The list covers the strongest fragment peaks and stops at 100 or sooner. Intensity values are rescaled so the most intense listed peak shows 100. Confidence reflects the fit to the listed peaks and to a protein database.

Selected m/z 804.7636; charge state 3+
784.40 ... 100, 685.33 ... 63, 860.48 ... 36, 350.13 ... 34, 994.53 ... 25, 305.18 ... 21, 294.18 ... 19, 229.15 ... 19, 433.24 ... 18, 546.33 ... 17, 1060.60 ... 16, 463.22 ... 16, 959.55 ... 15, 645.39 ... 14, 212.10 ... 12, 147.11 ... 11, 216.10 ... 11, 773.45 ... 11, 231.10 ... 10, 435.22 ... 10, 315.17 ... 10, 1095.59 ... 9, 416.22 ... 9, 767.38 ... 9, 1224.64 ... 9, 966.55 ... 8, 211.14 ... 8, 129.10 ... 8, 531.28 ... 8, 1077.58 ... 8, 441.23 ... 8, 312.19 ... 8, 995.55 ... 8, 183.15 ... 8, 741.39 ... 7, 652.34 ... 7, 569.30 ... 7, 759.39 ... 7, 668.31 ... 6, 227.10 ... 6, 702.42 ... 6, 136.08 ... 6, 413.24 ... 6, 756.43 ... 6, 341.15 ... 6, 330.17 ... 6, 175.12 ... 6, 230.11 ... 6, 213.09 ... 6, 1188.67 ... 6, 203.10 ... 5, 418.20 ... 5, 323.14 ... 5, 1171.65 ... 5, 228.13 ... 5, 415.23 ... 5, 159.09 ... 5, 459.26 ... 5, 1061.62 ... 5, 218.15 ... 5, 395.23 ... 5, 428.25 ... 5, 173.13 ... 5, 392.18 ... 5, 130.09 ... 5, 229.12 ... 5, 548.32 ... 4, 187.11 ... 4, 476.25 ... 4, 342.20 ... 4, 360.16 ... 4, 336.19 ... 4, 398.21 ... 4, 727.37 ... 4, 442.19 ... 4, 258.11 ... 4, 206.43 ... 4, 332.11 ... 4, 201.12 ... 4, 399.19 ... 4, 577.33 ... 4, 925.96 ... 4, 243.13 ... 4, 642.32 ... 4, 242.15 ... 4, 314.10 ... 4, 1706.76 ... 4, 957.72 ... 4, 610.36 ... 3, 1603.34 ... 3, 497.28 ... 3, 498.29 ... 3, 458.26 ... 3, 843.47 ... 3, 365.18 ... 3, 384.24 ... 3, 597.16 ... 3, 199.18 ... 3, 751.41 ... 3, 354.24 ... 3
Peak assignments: {"147.11": "y1 +K", "218.15": "y2 +A", "305.18": "y3 +S", "433.24": "y4 +Q", "546.33": "y5 +L", "645.39": "y6 +V", "773.45": "y7 +Q", "860.48": "y8 +S", "959.55": "y9 +V", "1060.60": "y10 +T", "1188.67": "y11 +Q", "228.13": "b2 +[Carbamyl]-AL", "384.24": "b3 +R", "685.33": "b6 +GED", "784.40": "b7 +V", "441.23": "b8^2 +P", "994.53": "b9 +L", "1095.59": "b10 +T", "1224.64": "b11 +E", "727.37": "b13^2 +QT", "129.10": "y1-18", "130.09": "y1-17", "201.12": "y2-17", "415.23": "y4-18", "416.22": "y4-17", "756.43": "y7-17", "843.47": "y8-17", "668.31": "b6-17", "767.38": "b7-17", "1077.58": "b10-18", "183.15": "PL-28 internal", "187.11": "VS internal", "203.10": "TE-28 internal", "211.14": "PL internal", "212.10": "QT-18 internal", "213.09": "TE-18 internal", "216.10": "SQ internal", "230.11": "QT internal", "231.10": "TE internal", "242.15": "LQ internal", "258.11": "EQ internal", "294.18": "PLT-18 internal", "312.19": "PLT internal", "315.17": "VSQ internal", "428.25": "SQVL internal", "569.30": "PLTEQ internal"}
Assignment: [Carbamyl]-ALRGEDVPLTEQTVSQVLQSAK
Match confidence: 99%
Monoisotopic mass: 2411.2656 Da
Error: +1.4 ppm
Explained intensity: 65%
Organism: Homo sapiens
Stretches of unproven order: A1-L2, G4-D6

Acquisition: The sample derives from Homo sapiens. Sample conditions: clinical group: histologically normal; time: adult; material: monocytes; extract: basic reversed-phase peptide fractionation; method: basic reversed-phase fractionation, LTQ Orbitrap Elite; fraction: 26. Fragmentation | HCD.